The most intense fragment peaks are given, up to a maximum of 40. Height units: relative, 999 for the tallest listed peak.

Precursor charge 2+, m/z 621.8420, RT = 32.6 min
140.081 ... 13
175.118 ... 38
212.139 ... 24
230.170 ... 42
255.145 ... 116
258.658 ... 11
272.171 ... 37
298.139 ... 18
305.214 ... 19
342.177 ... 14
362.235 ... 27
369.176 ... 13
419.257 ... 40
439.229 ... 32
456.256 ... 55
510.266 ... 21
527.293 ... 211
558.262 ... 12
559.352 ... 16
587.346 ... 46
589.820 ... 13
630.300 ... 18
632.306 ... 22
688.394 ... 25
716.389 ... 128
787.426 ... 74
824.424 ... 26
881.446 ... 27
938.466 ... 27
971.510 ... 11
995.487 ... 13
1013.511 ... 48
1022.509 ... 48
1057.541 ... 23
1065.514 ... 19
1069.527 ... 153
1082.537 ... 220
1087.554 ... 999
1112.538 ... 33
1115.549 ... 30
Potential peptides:
1) (+304.21)-GGPAEAPSPR (confidence 0.99)
Mods: a TMTpro tag on the N-terminus; Formula: C47[13C]7H88N14[15N]2O17; Calculated monoisotopic mass: 1241.6689 Da; Precursor mass error: +0.4 ppm; Explained intensity: 36%; From protein: Transmembrane protein 245 (Tmem245, B1AZA5); Residues: 5-14; Organism: Mus musculus
Peak annotations: 175.118 y1; 272.171 y2; 456.256 y4; 527.293 y5; 824.424 y8; 881.446 y9; 362.235 b1; 419.257 b2; 587.346 b4; 716.389 b5; 787.426 b6; 971.510 b8; 255.145 y2-17; 342.177 y3-17; 439.229 y4-17; 510.266 y5-17; 559.352 a4; 688.394 a5; 298.139 internal PAE; 369.176 internal PAEA; 305.214 tag ion

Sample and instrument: Sampled organism(s): Mus musculus. Sample conditions: material: chondrocytes; extract: total protein (unenriched); fraction: 03. The protease used was trypsin. Spectra were acquired on Orbitrap Fusion Lumos.